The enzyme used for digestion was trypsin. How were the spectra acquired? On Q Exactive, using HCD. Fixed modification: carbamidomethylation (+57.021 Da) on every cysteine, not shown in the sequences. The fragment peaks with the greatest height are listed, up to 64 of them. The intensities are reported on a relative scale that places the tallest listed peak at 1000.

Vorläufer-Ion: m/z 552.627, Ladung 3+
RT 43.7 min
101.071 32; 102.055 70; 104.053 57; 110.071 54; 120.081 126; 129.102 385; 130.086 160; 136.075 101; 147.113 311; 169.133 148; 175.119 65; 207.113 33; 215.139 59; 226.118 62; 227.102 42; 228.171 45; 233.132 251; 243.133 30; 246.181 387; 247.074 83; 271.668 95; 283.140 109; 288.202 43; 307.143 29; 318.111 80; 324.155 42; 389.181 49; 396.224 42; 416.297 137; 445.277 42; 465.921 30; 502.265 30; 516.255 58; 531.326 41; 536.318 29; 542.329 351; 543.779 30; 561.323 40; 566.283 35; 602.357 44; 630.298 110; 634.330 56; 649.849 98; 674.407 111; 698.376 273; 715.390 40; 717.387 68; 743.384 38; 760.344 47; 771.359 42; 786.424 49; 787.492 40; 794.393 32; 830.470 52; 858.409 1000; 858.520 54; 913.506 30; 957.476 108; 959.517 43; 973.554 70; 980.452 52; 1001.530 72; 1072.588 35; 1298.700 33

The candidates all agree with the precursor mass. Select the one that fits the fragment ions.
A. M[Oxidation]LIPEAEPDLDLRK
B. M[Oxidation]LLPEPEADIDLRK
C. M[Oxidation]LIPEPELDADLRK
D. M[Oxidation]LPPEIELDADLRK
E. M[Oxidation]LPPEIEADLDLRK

(D)

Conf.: 99%
Fragment matches:
mz,ion
102.06,Imm-E
104.05,Imm-M
129.10,y1-18
130.09,y1-17
147.11,y1
233.13,a2
324.16,internal-PPE
416.30,y3
465.92,y12^3
531.33,y4
566.28,internal-PPEIE
602.36,y5
649.85,y11^2
698.38,y12^2
717.39,y6
830.47,y7
959.52,y8
1072.59,y9
1298.70,y11